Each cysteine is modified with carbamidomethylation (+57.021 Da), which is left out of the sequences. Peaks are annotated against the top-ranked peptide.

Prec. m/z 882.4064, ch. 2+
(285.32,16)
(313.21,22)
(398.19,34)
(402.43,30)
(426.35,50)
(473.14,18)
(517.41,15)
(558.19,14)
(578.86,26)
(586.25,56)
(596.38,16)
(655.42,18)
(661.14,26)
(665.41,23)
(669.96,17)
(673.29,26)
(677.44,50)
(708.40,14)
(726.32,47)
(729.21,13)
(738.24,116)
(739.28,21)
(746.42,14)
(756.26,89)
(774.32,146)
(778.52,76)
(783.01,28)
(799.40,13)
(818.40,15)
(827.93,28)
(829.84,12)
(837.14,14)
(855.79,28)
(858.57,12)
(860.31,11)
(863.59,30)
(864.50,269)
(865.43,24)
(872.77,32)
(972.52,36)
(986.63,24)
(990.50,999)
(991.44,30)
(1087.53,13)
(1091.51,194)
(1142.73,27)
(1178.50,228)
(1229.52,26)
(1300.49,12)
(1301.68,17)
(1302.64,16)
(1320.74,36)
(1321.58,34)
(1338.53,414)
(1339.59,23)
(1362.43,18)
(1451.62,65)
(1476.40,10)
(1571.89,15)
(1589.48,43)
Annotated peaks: 402.43 y3+ +NIR, 677.44 y5+ +CD, 778.52 y6+ +T, 990.50 y8+ +PD, 1091.51 y9+ +T, 1178.50 y10+ +S, 1338.53 y11+ +C, 1451.62 y12+ +I, 726.32 y12++, 783.01 y13++ +L, 313.21 b4+, 426.35 b5+ +I, 586.25 b6+ +C, 673.29 b7+ +S, 774.32 b8+ +T, 986.63 b10+ +PD, 1087.53 b11+ +T, 972.52 y8-H2O+, 1320.74 y11-H2O+, 756.26 b8-H2O+, 1229.52 b12-H2O+, 398.19 a5+, 991.44 y8+ 13C, 1339.59 y11+ 13C
Peptide call: AGALICSTPDTCDNIR
Certainty: 99%
Formula: C70H118N22O27S2
Mass error: +0.2 ppm
Matched intensity: 72%
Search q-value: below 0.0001
Measured neutral mass: 1762.798 Da
Residues whose order the peaks leave open: A1-A3, P9-D10, C12-D13, N14-R16

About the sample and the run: Biological source: Verticillium longisporum. Conditions of this sample: strain: Vl43; material: culture supernatant (exoproteome); medium: simulated xylem medium; time: 4 days in test medium after 4 days pre-culture. Proteins were cut into peptides with trypsin. Spectra from LTQ Orbitrap Velos, fragmentation method CID. Expect fragment mass errors of up to 0.5 m/z.